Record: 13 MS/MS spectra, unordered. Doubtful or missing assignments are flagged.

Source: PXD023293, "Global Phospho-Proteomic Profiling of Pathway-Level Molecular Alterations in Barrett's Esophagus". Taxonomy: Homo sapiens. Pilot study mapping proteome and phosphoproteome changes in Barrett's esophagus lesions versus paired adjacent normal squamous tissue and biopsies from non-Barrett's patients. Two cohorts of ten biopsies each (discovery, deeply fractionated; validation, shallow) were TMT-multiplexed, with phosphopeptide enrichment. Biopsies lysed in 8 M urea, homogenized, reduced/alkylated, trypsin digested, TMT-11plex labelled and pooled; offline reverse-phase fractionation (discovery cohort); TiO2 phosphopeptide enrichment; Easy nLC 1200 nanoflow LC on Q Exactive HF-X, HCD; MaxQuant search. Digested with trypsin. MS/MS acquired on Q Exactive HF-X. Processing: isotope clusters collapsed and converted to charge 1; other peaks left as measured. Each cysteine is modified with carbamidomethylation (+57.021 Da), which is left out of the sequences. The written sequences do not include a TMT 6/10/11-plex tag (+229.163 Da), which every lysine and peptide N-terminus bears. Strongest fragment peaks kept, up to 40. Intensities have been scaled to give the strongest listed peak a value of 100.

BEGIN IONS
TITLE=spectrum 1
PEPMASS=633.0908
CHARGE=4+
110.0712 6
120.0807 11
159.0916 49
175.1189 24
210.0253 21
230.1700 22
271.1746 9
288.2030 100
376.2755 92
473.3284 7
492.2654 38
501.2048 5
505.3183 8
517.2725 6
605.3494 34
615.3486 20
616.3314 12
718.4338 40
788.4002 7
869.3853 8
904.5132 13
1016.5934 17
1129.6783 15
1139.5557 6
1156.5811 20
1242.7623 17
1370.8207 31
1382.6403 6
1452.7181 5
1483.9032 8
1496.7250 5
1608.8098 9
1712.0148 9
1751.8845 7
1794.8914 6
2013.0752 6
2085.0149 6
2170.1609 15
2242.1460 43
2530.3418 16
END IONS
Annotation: 120.08: immonium F; 159.09: immonium W; 175.12: y1; 230.17: tag ion; 271.17: y2-NH3; 288.20: y2; 492.27: b2; 501.20: internal-DRDN; 517.27: y4; 605.35: b3; 718.43: b4; 788.40: y6; 904.51: b5; 1139.56: y9-NH3; 1156.58: y9; 1382.64: y11-NH3; 1608.81: y13-NH3; 1794.89: y14-NH3; 2013.08: b14; 2242.15: b16
Best match: FDLLWLIQDRPDRDNDLR
Estimated confidence: 99%

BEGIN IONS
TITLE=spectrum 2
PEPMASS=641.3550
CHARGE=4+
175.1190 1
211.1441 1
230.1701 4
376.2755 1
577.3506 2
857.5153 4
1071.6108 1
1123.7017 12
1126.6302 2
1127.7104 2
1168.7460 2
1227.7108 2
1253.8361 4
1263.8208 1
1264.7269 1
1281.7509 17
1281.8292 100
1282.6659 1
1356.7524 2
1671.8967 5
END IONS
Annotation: 230.17: tag ion; 376.28: y1; 577.35: y4; 1227.71: b7; 1356.75: b8; 1671.90: b11
Best match: SHTSLKDELSDVSQGGSK
Estimated confidence: 90%

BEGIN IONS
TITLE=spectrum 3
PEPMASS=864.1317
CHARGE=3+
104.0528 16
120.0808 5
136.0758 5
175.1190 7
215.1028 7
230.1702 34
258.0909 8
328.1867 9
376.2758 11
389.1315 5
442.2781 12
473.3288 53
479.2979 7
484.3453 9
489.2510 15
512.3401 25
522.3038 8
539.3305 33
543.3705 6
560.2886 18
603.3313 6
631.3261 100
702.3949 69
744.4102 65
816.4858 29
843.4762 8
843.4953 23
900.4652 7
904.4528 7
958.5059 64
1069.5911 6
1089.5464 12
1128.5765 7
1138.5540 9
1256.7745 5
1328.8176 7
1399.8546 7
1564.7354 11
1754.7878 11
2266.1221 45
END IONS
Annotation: 230.17: tag ion; 376.28: y1; 473.33: y2; 543.37: b3; 816.49: b5; 843.50: y5; 1069.59: b8-H2O
Best match: SLLCLPSSISCAQTPCIPK
Estimated confidence: 90%

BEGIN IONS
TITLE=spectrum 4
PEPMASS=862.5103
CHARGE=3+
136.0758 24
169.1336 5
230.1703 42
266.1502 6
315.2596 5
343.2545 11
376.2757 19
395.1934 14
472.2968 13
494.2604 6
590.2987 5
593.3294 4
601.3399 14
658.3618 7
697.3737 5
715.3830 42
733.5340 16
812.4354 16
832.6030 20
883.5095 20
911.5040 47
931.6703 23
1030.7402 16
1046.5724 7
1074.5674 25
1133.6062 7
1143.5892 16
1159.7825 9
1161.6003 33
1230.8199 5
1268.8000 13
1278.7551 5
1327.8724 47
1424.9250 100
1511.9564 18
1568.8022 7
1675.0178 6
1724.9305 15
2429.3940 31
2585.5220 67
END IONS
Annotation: 136.08: immonium Y; 230.17: tag ion; 266.15: internal-PPA; 315.26: a1; 343.25: b1; 376.28: y1; 395.19: internal-PPAE; 472.30: b2; 494.26: internal-PPAEV; 593.33: internal-PPAEVV; 601.34: b3; 658.36: b4; 697.37: b5-H2O; 715.38: b5; 733.53: y2; 812.44: b6; 832.60: y3; 883.51: a7; 911.50: b7; 931.67: y4; 1030.74: y5; 1046.57: a8; 1074.57: b8; 1133.61: a9; 1143.59: b9-H2O; 1159.78: y6; 1161.60: b9; 1230.82: y7; 1327.87: y8; 1424.93: y9; 1511.96: y10; 1675.02: y11; 2585.52: p
Best match: LEEGGPVYSPPAEVVVKK
Estimated confidence: 99%

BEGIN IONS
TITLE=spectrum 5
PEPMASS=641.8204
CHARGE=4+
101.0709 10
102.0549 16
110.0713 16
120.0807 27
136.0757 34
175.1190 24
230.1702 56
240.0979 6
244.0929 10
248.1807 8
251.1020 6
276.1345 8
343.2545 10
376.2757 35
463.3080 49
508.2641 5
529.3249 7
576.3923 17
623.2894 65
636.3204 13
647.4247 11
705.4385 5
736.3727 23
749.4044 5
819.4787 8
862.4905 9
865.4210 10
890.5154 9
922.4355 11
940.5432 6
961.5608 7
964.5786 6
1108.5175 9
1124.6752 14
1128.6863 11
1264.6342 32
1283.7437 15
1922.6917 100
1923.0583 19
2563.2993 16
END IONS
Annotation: 101.07: immonium Q; 102.05: immonium E; 120.08: immonium F; 136.08: immonium Y; 230.17: tag ion; 376.28: y1; 463.31: y2; 508.26: b2; 576.39: y3; 623.29: b3; 705.44: y4; 736.37: b4; 819.48: y5; 865.42: b5; 890.52: y6; 922.44: b6
Best match: YDDIEGANYFQQANELSK isolated at M+1
Estimated confidence: 90%

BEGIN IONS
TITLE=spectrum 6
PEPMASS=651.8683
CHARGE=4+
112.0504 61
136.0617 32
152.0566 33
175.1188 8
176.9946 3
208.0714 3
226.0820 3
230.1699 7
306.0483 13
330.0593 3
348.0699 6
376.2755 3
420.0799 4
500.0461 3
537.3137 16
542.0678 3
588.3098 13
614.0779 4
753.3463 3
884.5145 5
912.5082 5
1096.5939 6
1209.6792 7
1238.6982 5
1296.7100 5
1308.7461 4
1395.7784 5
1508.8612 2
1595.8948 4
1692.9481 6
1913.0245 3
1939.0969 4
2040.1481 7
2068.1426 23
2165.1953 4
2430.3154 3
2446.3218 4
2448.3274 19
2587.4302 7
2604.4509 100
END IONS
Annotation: 175.12: y1; 230.17: tag ion; 537.31: y5; 884.51: a6; 912.51: b6; 1096.59: b8; 1209.68: b9; 1296.71: y10; 1308.75: b10; 1395.78: y11; 1508.86: y12; 1595.89: y13; 1692.95: y14; 1939.10: b14; 2040.15: a15; 2068.14: b15; 2165.20: b16; 2604.45: p
Best match: DRPVSQPSLVGSKEEPPPAR
Estimated confidence: 90%

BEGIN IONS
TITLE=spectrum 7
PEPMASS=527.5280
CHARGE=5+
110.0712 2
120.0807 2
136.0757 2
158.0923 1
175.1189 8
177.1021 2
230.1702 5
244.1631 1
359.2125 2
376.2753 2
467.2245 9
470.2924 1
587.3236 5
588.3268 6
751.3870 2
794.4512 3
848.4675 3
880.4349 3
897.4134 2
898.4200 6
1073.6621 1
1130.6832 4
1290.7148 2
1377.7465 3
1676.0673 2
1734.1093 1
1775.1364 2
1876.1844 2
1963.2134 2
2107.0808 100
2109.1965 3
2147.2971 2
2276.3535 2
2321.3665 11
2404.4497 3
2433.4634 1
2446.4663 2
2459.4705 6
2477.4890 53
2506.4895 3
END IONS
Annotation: 230.17: tag ion; 244.16: b2^2; 376.28: y1; 470.29: b2-NH3; 848.47: y7; 1676.07: y10; 1775.14: y11; 1876.18: y12; 1963.21: y13; 2147.30: y15
Best match: TRPSSTVIKKPSGGSSK
Estimated confidence: 90%

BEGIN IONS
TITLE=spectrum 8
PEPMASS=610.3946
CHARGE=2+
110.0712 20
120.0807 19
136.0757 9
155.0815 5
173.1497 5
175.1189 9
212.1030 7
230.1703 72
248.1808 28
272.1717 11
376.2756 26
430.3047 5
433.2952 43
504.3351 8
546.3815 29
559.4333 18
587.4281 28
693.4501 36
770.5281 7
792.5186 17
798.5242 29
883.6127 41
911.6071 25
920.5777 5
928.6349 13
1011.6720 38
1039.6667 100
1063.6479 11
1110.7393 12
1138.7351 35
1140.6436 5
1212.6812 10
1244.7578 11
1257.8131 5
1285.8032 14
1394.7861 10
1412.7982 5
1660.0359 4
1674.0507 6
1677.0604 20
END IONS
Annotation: none made
Best match: no peptide assigned

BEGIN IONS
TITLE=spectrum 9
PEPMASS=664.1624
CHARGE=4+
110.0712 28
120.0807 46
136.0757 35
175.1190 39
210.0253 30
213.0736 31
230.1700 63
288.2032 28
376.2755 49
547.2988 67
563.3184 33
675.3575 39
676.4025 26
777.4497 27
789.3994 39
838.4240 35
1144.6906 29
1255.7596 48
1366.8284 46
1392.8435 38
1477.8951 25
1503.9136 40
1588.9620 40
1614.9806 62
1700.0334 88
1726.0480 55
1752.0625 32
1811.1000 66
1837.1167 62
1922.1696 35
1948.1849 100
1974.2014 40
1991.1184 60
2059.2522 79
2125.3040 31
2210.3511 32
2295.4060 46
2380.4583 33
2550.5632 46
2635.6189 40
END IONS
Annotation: 110.07: immonium H; 120.08: immonium F; 230.17: tag ion; 376.28: y1
Best match: LDGGWLKVRQFHGLLVK
Estimated confidence: 60%

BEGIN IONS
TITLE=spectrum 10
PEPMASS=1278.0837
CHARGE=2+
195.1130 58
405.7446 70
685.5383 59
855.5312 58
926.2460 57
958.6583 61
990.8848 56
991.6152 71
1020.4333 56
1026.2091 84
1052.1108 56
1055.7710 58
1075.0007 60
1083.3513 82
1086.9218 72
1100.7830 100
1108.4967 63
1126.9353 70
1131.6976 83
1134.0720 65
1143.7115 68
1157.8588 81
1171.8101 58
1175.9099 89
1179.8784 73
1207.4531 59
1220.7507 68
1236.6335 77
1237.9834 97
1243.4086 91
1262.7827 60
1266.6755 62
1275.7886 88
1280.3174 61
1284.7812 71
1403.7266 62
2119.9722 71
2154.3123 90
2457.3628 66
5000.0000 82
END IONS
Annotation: none made
Best match: unknown

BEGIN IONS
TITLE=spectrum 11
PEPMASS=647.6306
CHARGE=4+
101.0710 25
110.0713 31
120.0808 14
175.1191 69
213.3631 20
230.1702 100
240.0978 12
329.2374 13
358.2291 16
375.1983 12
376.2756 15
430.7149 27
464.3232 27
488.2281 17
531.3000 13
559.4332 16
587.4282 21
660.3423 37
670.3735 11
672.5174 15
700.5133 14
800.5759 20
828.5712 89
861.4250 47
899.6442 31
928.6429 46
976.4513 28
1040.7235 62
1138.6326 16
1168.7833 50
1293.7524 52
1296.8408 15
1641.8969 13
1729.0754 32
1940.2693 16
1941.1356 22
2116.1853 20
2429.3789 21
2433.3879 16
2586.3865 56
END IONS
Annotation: 101.07: immonium Q; 175.12: y1; 230.17: tag ion; 358.23: y7^3; 1729.08: y11; 2116.19: b13
Best match: LQGSEDGLKEKNEIIAR
Estimated confidence: 40%

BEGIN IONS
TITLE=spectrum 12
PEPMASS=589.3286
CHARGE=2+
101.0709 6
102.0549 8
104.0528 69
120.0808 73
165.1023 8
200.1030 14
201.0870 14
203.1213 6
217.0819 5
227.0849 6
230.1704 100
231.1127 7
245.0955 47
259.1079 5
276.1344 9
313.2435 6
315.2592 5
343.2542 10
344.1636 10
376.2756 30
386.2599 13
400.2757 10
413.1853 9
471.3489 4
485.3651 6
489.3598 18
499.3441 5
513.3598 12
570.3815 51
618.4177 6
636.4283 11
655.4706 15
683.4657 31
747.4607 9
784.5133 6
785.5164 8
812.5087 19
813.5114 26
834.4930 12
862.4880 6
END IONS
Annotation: none made
Best match: unassigned

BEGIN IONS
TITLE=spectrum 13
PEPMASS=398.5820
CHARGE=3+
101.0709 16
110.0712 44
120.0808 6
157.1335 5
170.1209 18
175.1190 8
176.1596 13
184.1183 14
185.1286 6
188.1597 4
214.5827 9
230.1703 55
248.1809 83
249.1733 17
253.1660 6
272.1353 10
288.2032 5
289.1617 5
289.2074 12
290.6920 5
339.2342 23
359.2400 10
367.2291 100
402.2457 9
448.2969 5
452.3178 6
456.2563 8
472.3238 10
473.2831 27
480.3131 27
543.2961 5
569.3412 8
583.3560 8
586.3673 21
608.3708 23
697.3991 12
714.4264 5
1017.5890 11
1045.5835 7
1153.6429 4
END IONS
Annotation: 101.07: immonium Q; 110.07: immonium H; 175.12: y1; 184.12: b1^2; 230.17: tag ion; 339.23: a1; 367.23: b1; 452.32: a2; 456.26: y4-NH3; 473.28: y4; 480.31: b2; 569.34: y5-NH3; 586.37: y5; 608.37: b3; 697.40: y6-NH3; 714.43: y6
Best match: HLQLGLQR
Estimated confidence: 40%